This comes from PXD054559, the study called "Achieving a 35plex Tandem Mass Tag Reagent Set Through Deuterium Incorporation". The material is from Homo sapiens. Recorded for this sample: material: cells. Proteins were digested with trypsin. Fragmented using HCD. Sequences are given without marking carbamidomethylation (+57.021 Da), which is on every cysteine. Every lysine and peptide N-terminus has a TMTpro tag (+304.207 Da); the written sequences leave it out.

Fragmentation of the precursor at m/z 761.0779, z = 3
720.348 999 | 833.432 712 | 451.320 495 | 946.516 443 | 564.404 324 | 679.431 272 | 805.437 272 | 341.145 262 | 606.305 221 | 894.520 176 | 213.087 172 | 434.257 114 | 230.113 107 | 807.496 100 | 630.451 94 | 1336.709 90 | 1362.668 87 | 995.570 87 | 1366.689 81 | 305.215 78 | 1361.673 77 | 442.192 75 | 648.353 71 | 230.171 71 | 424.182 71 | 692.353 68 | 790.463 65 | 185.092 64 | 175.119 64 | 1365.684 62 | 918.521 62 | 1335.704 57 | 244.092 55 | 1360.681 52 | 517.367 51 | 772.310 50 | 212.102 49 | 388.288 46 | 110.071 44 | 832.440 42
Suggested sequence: EGDNILPDQTSQDLK [0.99]
Matched intensity: 85%
Backbone bonds with an ion: 11 of 14
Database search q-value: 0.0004
Source protein: Cell death regulator Aven (AVEN, Q9NQS1)
Taxon: Homo sapiens
Measured neutral mass: 2280.212 Da
Explained peaks:
m/z 720.35: b4
m/z 833.43: b5
m/z 451.32: y1
m/z 946.52: b6
m/z 564.40: y2
m/z 679.43: y3
m/z 805.44: a5
m/z 341.15: PDQ internal
m/z 606.31: b3
m/z 894.52: y5
m/z 213.09: PD internal
m/z 434.26: b1
m/z 230.11: QT internal
m/z 807.50: y4
m/z 1336.71: y9 isotope
m/z 995.57: y6
m/z 305.22: whole tag
m/z 442.19: PDQT internal
m/z 692.35: a4
m/z 790.46: y4-NH3
m/z 185.09: PD-CO internal
m/z 918.52: a6
m/z 1335.70: y9
m/z 244.09: DQ internal
m/z 212.10: QT-H2O internal